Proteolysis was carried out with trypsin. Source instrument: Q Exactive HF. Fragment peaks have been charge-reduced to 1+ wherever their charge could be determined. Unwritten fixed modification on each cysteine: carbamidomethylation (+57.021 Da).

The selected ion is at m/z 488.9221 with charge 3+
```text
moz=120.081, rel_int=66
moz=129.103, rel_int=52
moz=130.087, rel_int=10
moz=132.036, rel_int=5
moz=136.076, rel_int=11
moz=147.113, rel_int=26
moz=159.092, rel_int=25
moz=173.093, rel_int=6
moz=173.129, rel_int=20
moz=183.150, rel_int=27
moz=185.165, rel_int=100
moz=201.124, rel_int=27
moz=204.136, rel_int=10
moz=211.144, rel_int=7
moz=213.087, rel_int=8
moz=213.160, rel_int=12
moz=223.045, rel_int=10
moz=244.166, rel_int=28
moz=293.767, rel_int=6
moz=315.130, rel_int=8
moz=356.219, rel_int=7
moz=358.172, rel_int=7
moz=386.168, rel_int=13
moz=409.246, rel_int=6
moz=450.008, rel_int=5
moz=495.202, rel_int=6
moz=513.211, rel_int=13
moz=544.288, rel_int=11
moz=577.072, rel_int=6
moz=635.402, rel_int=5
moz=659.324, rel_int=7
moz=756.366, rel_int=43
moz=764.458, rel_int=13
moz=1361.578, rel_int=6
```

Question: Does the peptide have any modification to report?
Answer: The answer is no.

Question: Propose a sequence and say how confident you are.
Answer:
* AENAPIIPDWNPK 0.99

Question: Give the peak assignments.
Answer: 129.103 (y1-H2O), 756.366 (y6), 244.166 (y2), 147.113 (y1), 159.092 (imm(W)), 513.211 (int. PDWN), 386.168 (b4), 544.288 (y4), 130.087 (y1-NH3), 315.130 (b3), 659.324 (y5), 358.172 (a4), 173.093 (a2)

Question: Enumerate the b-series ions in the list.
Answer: b3 and b4.

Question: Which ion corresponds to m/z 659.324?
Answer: mz=659.324; ion=y5; description=the last 5 residues (DWNPK), charge 1+

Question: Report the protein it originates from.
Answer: Uncharacterized protein (SMACR_01839, A0A8S9A0M4), residues 204 to 216.